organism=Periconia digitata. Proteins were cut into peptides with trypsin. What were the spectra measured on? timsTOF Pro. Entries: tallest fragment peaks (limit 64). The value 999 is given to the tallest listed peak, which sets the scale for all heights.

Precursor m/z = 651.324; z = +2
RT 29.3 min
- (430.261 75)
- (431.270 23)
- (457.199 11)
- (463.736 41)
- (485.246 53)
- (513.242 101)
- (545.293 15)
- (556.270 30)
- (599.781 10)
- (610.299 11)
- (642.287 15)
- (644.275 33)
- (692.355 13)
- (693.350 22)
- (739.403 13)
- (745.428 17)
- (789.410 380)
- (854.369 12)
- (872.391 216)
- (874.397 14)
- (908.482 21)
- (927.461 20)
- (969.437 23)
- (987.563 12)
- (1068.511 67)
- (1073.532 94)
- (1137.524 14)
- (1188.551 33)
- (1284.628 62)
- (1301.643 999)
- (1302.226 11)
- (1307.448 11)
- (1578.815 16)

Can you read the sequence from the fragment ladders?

From precursor m/z 651.324 and charge 2+, the neutral mass comes to 1300.633 Da.

y ladder from the C-terminus, baseline water + proton = 19.018:
y ion 430.261: +411.243 = residues not identified by this step
y ion 545.293: +115.032 = D
y ion 692.355: +147.062 = F
y ion 789.410: +97.055 = P
y ion 1073.532: +284.122 = a gap that may be F + H (this step gives no order)
y ion 1188.551: +115.019 = D
Step from the final y ion to the whole peptide (MH+): 113.09 = L/I

b series, read from the N-terminus, starting from a proton (1.007):
b ion 513.242: +512.235 = residues not identified by this step
b ion 610.299: +97.057 = P
b ion 872.391: +262.092 = a gap that may be D + F, or M + M (this step gives no order)
b ion 969.437: +97.046 = P
b ion 1068.511: +99.074 = V
The gap from the last b ion to the whole peptide (MH+, less water) is 215.12, which corresponds to a gap that may be K + S (this step gives no order)

Putting the steps together: LD(284.122 Da)PFDPV(215.12 Da). This is not a full sequence. L stands for leucine or isoleucine, which have the same mass.

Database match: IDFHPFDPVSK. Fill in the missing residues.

Gap 284.122 -> FH (284.127)
Gap 215.12 -> SK (215.127)
The whole peptide comes to 1300.645 Da, against 1300.633 measured.

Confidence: 99%
Peak labels:
m/z 430.261: y4
m/z 463.736: y8++
m/z 485.246: a4
m/z 513.242: b4
m/z 545.293: y5
m/z 556.270: internal PFDPV
m/z 610.299: b5
m/z 692.355: y6
m/z 789.410: y7
m/z 854.369: b7-H2O
m/z 872.391: b7
m/z 969.437: b8
m/z 1068.511: b9
m/z 1073.532: y9
m/z 1137.524: b10-H2O
m/z 1188.551: y10
m/z 1301.643: precursor